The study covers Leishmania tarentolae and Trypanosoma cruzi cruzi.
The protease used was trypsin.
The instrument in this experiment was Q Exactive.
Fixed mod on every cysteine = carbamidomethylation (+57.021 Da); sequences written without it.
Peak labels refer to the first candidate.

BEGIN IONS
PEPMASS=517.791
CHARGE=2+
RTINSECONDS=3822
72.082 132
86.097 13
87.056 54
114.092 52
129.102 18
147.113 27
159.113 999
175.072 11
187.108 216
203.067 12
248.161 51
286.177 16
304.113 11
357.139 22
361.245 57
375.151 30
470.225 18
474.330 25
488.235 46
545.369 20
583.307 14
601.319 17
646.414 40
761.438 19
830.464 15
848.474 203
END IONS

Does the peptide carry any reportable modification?
No reportable modification.

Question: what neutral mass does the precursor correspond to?
1033.567 Da, i.e. (m/z − 1.00728) × 2.

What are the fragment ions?
ion	m/z
y1+	147.113
y2+	248.161
y3+	361.245
y4+	474.330
y5+	545.369
y6+	646.414
y7+	761.438
y8+	848.474
b2+	187.108
y1-H2O+	129.102
y8-H2O+	830.464
a2+	159.113
internal SD-CO	175.072
internal SD	203.067
internal TAL	286.177
internal SDT	304.113
internal SDTA	375.151
imm. V	72.082
imm. L/I	86.097

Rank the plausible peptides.
SVSDTALLTK [0.99]

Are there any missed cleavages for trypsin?
No, none.